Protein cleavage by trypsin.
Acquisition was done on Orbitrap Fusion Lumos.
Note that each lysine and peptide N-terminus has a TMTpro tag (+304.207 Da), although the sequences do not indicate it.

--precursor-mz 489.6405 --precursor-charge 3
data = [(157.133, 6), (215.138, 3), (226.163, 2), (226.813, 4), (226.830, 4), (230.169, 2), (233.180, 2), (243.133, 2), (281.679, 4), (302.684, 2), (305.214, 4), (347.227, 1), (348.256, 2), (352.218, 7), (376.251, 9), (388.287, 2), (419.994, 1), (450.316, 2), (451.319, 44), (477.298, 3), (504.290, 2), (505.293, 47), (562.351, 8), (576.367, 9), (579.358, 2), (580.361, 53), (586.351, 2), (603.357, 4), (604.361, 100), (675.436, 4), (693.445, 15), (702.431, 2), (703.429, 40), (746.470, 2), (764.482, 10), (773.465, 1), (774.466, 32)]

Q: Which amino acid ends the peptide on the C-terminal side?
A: That is lysine (K).

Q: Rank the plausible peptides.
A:
  AEVVALEK	secure, 99%

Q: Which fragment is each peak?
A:
215.138	internal-LE-CO
226.163	y1²⁺
243.133	internal-LE
281.679	y2-H2O²⁺
305.214	intact tag
347.227	y3²⁺
348.256	a1
376.251	b1
451.319	y1
477.298	a2
505.293	b2
562.351	y2-H2O
576.367	a3
580.361	y2
586.351	b3-H2O
604.361	b3
675.436	y3-H2O
693.445	y3
703.429	b4
746.470	y4-H2O
764.482	y4
774.466	b5

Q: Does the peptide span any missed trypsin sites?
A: None.